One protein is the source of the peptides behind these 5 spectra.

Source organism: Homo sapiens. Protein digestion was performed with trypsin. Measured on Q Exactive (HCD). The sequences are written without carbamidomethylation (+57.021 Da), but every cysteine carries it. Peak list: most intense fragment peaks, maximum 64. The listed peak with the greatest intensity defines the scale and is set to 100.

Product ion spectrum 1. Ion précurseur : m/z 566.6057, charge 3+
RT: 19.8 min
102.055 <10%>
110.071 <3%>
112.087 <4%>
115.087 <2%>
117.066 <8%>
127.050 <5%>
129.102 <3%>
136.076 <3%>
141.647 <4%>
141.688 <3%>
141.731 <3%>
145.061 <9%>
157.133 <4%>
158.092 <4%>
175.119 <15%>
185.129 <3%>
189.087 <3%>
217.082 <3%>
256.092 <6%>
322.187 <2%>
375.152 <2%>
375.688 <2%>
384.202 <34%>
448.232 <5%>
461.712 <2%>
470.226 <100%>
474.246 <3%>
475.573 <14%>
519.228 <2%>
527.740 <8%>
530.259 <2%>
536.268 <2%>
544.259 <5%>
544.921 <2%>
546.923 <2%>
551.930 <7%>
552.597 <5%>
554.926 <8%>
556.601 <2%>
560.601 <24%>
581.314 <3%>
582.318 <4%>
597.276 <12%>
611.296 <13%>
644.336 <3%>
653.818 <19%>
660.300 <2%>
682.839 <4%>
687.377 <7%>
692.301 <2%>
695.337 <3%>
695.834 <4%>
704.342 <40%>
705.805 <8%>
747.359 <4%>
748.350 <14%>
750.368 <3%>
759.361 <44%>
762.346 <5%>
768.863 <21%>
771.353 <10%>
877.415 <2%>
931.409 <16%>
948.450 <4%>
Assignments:
175.119: y1
448.232: y3
611.296: y4
384.202: y5 2+
470.226: y7 2+
527.740: y8 2+
475.573: y11 3+
145.061: b2
375.152: b4
644.336: b6
759.361: b7
931.409: b9
544.259: b10 2+
705.805: b12 2+
762.346: b13 2+
158.092: y1-NH3
750.368: y5-NH3
375.688: y5-NH3 2+
461.712: y7-NH3 2+
519.228: y8-NH3 2+
597.276: y9-NH3 2+
653.818: y10-NH3 2+
704.342: y11-NH3 2+
768.863: y12-NH3 2+
127.050: b2-H2O
256.092: b3-H2O
117.066: a2
560.601: p-H2O 3+
189.087: SE-CO internal
217.082: SE internal
102.055: immonium E
112.087: immonium R-NH3
136.076: immonium Y
Candidates: {"GSETLRDGDRYCLR": 0.99}

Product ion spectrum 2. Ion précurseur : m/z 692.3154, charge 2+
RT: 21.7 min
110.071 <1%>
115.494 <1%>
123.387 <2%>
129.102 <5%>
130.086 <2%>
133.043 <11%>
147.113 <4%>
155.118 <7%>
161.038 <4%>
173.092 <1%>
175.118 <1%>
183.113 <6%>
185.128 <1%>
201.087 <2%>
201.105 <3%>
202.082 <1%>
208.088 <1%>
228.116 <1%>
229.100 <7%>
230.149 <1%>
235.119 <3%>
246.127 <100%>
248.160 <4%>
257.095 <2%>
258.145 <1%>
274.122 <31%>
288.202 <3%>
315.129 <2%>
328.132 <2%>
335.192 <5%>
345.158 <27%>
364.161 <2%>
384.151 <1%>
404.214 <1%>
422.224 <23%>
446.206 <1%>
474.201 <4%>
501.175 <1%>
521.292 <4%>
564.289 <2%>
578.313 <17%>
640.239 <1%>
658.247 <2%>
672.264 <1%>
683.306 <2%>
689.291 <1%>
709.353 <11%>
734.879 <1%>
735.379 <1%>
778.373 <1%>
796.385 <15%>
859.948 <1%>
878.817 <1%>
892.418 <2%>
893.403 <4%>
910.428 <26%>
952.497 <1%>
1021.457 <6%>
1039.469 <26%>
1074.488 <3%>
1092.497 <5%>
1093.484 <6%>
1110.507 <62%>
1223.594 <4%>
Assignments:
147.113: y1
248.160: y2
335.192: y3
422.224: y4
521.292: y5
578.313: y6
709.353: y7
796.385: y8
910.428: y9
1039.469: y10
1110.507: y11
1223.594: y12
274.122: b2
345.158: b3
474.201: b4
129.102: y1-H2O
130.086: y1-NH3
230.149: y2-H2O
404.214: y4-H2O
778.373: y8-H2O
892.418: y9-H2O
893.403: y9-NH3
1021.457: y10-H2O
1092.497: y11-H2O
1093.484: y11-NH3
658.247: b6-NH3
133.043: a1
246.127: a2
446.206: a4
683.306: p-H2O 2+
173.092: AE-CO internal
185.128: LA internal
201.087: AE internal
202.082: NS internal
315.129: AEN internal
Candidates: {"CLAENSMGVSSTK": 0.99}

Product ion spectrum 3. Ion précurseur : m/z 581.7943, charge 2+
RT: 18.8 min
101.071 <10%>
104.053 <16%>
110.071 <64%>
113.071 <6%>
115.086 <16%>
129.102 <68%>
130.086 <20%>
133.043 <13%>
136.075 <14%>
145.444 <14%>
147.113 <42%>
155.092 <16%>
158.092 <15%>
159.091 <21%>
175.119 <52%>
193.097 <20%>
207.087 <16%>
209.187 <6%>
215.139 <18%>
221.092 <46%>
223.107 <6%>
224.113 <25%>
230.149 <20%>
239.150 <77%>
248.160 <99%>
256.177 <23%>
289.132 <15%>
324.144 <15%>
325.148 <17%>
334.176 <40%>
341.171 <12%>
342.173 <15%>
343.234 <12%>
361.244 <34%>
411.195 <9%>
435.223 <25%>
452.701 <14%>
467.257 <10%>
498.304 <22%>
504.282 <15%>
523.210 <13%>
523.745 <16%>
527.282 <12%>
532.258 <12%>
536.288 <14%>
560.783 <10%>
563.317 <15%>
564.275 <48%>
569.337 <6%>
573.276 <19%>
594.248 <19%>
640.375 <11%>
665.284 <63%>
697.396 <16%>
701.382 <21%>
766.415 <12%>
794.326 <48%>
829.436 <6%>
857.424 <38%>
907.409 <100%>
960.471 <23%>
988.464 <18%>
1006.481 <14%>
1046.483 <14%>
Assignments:
175.119: y1
523.210: y4
594.248: y5
665.284: y6
794.326: y7
907.409: y8
532.258: y9 2+
256.177: b2
498.304: b4
569.337: b5
640.375: b6
697.396: b7
857.424: b8
988.464: b9
158.092: y1-NH3
289.132: y2-NH3
1046.483: y9-NH3
523.745: y9-NH3 2+
239.150: b2-NH3
829.436: a8
960.471: a9
573.276: p-NH3 2+
104.053: immonium M
133.043: immonium C(cam)
Candidates: {"VRIEAAGCMR": 0.99}

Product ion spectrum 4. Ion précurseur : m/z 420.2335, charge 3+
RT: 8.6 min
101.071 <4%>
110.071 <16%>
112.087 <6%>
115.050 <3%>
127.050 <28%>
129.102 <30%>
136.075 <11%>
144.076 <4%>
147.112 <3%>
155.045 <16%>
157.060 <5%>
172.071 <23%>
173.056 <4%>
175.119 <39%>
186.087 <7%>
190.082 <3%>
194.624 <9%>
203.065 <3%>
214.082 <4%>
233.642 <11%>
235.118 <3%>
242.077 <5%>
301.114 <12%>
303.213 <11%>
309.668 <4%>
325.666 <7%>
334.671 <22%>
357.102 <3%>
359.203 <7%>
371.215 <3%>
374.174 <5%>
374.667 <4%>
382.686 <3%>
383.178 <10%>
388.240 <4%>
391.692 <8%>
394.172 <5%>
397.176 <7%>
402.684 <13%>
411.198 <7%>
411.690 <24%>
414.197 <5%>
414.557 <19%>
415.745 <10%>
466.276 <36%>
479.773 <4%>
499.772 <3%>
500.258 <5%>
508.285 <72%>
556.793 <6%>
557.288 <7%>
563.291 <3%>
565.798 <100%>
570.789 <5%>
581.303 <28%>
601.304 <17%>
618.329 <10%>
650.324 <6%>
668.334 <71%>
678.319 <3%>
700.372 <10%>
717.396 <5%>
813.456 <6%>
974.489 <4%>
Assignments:
175.119: y1
388.240: y3
194.624: y3 2+
618.329: y5
309.668: y5 2+
717.396: y6
359.203: y6 2+
415.745: y7 2+
479.773: y8 2+
508.285: y9 2+
565.798: y10 2+
371.215: y3-NH3
500.258: y4-NH3
601.304: y5-NH3
700.372: y6-NH3
813.456: y7-NH3
499.772: y9-NH3 2+
556.793: y10-H2O 2+
557.288: y10-NH3 2+
411.198: b4-H2O
414.557: p-NH3 3+
173.056: DG internal
186.087: GQ internal
301.114: DGQ internal
414.197: DGQL internal
101.071: immonium Q
112.087: immonium R-NH3
Candidates: {"KDGQLVTEGRR": 0.99}

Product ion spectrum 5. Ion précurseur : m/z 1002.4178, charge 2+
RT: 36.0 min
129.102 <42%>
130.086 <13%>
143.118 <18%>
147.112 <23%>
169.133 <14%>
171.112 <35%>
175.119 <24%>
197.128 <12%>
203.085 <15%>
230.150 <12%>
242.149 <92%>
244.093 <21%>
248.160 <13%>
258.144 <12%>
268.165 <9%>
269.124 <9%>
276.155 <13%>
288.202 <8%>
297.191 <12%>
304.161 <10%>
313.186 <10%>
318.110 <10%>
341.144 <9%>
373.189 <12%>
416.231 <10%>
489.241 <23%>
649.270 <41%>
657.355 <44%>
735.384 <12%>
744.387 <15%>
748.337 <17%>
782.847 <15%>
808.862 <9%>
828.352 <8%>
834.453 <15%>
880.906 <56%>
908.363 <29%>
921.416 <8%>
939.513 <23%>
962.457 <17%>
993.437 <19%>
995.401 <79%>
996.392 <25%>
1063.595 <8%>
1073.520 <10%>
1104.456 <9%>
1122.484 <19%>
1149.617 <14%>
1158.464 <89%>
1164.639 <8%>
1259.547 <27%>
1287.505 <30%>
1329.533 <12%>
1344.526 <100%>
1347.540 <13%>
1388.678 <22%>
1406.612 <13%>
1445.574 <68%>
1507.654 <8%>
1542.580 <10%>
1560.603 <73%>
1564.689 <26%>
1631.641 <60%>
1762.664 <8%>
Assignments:
175.119: y1
304.161: y2
489.241: y4
649.270: y5
748.337: y6
908.363: y7
995.401: y8
1158.464: y9
1287.505: y10
1344.526: y11
1445.574: y12
1560.603: y13
1631.641: y14
1762.664: y15
171.112: b2
242.149: b3
373.189: b4
1542.580: y13-H2O
828.352: b9-H2O
143.118: a2
203.085: AM internal
318.110: MAD internal
Candidates: {"GLAMADTGEYSCVCGQER": 0.99}

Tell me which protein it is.
Obscurin (OBSCN, Q5VST9).